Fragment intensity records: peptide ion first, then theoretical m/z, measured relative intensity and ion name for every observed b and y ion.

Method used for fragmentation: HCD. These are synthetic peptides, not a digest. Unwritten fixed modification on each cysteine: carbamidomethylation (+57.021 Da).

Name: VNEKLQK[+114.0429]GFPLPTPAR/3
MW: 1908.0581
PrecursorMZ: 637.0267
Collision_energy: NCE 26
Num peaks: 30
175.119 2 y1
214.119 9 b2
271.158 10 y5²⁺
343.161 4 b3
343.209 4 y3
376.227 20 y7²⁺
444.257 1 y4
449.761 4 y8²⁺
471.256 2 b4
477.772 4 b7²⁺
478.272 1 y9²⁺
506.283 3 b8²⁺
541.309 78 y5
579.817 24 b9²⁺
584.340 4 b5
599.341 7 y10²⁺
628.343 5 b10²⁺
654.393 8 y6
684.885 12 b11²⁺
712.399 10 b6
719.912 2 y12²⁺
751.446 100 y7
783.959 4 y13²⁺
848.481 9 y14²⁺
898.515 4 y8
905.502 9 y15²⁺
954.537 3 b7
955.536 8 y9
1011.558 3 b8
1158.627 16 b9

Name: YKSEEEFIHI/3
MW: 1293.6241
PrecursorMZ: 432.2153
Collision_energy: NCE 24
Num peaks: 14
132.102 29 y1
265.160 30 y4²⁺
269.161 74 y2
292.166 13 b2
319.145 17 b5²⁺
382.245 61 y3
383.666 24 b6²⁺
508.240 8 b4
529.313 100 y4
566.288 60 y9²⁺
637.283 26 b5
658.356 45 y5
766.325 24 b6
787.398 8 y6

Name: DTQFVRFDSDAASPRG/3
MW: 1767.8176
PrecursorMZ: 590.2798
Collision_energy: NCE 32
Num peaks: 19
217.082 12 b2
329.193 9 y3
345.140 7 b3
416.225 25 y4
487.262 33 y5
492.209 4 b4
558.299 29 y6
589.781 21 y11²⁺
639.315 42 y12²⁺
673.326 8 y7
712.849 100 y13²⁺
747.378 2 b6
760.358 13 y8
776.879 53 y14²⁺
875.385 3 y9
1009.474 5 b8
1022.454 5 y10
1096.506 2 b9
1211.533 4 b10

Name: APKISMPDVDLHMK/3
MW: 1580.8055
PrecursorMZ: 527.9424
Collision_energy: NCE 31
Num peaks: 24
147.113 22 y1
169.097 12 b2
249.158 12 b5²⁺
278.153 19 y2
297.192 11 b3
371.699 15 y6²⁺
410.276 15 b4
415.212 28 y3
420.718 10 b8²⁺
477.739 100 y8²⁺
497.308 31 b5
528.296 85 y4
543.260 3 y9²⁺
628.349 74 b6
643.323 76 y5
707.365 8 y12²⁺
725.401 3 b7
742.392 52 y6
755.891 8 y13²⁺
840.428 30 b8
857.419 47 y7
954.471 67 y8
1167.608 2 b11
1172.544 5 y10

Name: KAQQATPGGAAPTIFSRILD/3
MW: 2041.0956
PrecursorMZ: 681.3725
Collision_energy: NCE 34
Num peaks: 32
134.045 10 y1
200.139 3 b2
247.129 19 y2
314.674 7 b6²⁺
328.198 6 b3
363.201 2 b7²⁺
375.711 1 y6²⁺
391.711 10 b8²⁺
420.222 29 b9²⁺
432.253 1 y7²⁺
455.741 44 b10²⁺
491.259 10 b11²⁺
516.314 11 y4
527.294 18 b5
531.303 67 y9²⁺
566.822 3 y10²⁺
603.346 39 y5
628.341 60 b6
707.888 3 y14²⁺
725.394 3 b7
750.414 93 y6
782.416 7 b8
839.437 41 b9
841.952 12 b17²⁺
863.499 46 y7
898.494 8 b18²⁺
910.474 49 b10
964.546 43 y8
981.511 56 b11
1061.599 100 y9
1132.636 4 y10
1179.612 2 b13

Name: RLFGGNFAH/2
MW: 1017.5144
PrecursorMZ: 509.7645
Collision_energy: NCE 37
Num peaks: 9
156.077 100 y1
227.114 12 y2
270.192 2 b2
417.261 2 b3
474.282 2 b4
531.304 8 b5
645.347 44 b6
792.415 23 b7
863.452 16 b8

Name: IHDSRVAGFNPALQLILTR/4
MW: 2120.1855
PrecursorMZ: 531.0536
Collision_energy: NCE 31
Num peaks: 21
175.119 4 y1
251.150 4 b2
276.167 4 y2
366.521 1 b10³⁺
389.251 15 y3
398.872 2 b11³⁺
422.551 1 b12³⁺
492.257 7 b9²⁺
502.335 24 y4
549.278 100 b10²⁺
597.804 11 b11²⁺
615.419 23 y5
633.323 36 b12²⁺
689.865 8 b13²⁺
743.477 21 y6
753.894 6 b14²⁺
779.416 1 b7
810.436 1 b15²⁺
856.561 14 y7
983.506 2 b9
1097.549 6 b10